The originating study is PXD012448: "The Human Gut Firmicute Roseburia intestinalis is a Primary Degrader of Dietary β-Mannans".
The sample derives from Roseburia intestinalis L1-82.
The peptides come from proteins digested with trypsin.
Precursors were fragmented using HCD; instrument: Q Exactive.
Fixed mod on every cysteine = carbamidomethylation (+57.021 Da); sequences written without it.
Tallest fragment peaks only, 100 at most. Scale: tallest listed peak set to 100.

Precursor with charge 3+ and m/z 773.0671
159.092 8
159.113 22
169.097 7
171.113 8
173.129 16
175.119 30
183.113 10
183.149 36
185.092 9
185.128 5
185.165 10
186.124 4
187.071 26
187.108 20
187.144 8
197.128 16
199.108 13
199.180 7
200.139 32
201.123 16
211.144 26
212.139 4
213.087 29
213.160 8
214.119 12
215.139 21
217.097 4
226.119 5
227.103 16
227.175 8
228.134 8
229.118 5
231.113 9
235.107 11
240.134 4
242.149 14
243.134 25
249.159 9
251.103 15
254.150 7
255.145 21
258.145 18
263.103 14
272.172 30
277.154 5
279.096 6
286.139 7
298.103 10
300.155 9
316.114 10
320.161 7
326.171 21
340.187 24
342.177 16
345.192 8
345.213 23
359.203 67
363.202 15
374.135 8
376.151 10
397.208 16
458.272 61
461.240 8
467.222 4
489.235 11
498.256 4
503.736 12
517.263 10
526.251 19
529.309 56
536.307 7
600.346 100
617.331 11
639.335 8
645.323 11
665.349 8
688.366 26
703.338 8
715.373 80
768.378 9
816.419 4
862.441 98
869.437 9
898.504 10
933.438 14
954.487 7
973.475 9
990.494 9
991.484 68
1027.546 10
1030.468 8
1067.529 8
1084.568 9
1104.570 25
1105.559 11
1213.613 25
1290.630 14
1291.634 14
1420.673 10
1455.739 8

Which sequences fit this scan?
AKYPDLPIEGELQ[+0.9840]FDAAVSPR
Match confidence: 0.99

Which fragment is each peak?
int(VS-CO) at 159.113; int(VS-H2O) at 169.097; int(AV) at 171.113; y1 at 175.119; b2-NH3 at 183.113; int(LP-CO) at 183.149; int(SP) at 185.092; int(EG) at 187.071; int(VS) at 187.108; b2 at 200.139; int(DL-CO) at 201.123; int(LP) at 211.144; int(PD) at 213.087; int(IE-CO) at 215.139; int(DL) at 229.118; int(FD-CO) at 235.107; int(AVS-H2O) at 240.134; int(AAV) at 242.149; int(IE) at 243.134; y2-NH3 at 255.145; int(AVS) at 258.145; int(FD) at 263.103; y2 at 272.172; int(EGE-H2O) at 298.103; int(IEG) at 300.155; int(EGE) at 316.114; int(PDL) at 326.171; int(PIE) at 340.187; y3-NH3 at 342.177; b3-H2O at 345.192; y3 at 359.203; b3 at 363.202; int(YPD) at 376.151; int(PIEG) at 397.208; y4 at 458.272; int(YPDL) at 489.235; int(PIEGE) at 526.251; y5 at 529.309; int(PDLPI) at 536.307; y6 at 600.346; int(PIEGEL) at 639.335; int(PDLPIE) at 665.349; b6 at 688.366; y7 at 715.373; y8 at 862.441; b8 at 898.504; y9-H2O at 973.475; y9 at 991.484; b9 at 1027.546; b10 at 1084.568; y10 at 1104.570; b11 at 1213.613; y12 at 1290.630; y12 isotope at 1291.634; b13 at 1455.739

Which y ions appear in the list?
y1, y2, y3, y4, y5, y6, y7, y8, y9, y10 and y12.

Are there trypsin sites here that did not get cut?
1 altogether: after K2.